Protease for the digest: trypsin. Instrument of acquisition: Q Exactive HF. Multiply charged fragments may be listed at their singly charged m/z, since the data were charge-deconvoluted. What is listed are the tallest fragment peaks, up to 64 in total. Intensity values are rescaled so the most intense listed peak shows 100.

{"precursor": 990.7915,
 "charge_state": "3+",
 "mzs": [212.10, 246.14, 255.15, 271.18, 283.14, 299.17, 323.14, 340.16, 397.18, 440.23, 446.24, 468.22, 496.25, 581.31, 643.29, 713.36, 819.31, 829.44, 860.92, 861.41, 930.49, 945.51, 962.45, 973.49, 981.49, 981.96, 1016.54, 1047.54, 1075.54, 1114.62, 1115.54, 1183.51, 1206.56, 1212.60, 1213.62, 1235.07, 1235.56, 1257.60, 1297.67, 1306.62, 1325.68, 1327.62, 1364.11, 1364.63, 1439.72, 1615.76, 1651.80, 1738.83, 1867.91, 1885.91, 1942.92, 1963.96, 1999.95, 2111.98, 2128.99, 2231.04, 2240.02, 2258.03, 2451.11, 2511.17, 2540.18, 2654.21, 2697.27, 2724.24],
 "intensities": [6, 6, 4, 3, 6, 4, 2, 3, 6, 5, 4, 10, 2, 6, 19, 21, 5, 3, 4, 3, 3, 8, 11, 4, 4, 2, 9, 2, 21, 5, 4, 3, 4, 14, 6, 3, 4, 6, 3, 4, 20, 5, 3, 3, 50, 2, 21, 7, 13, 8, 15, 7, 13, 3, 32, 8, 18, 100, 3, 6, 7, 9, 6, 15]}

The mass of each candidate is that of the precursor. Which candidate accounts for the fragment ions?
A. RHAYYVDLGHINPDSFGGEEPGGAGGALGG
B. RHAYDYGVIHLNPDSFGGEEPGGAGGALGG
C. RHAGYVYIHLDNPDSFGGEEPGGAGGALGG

Candidate B: RHAYDYGVIHLNPDSFGGEEPGGAGGALGG. The b and y ions that match come to 18 for A, 20 for B and 16 for C.

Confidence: fairly high
Ions assigned: {"2258.03": "b20", "1439.72": "b12", "2128.99": "b19", "1651.80": "b14", "713.36": "y10", "1075.54": "b9", "1325.68": "b11", "643.29": "b5", "2240.02": "b20-H2O", "1942.92": "b17", "1212.60": "b10", "1999.95": "b18", "1867.91": "b16-H2O", "962.45": "b8", "2654.21": "b26", "1885.91": "b16", "1738.83": "b15", "2540.18": "b24", "212.10": "NP internal", "397.18": "PGGAGG internal", "246.14": "y3", "283.14": "PGGA internal", "1327.62": "b26^2", "299.17": "y4-H2O", "1206.56": "b22^2", "860.92": "b15-H2O^2", "340.16": "PGGAG internal", "1235.07": "b23^2", "2451.11": "b23-H2O", "861.41": "b15-NH3^2", "2111.98": "b19-NH3", "1047.54": "a9"}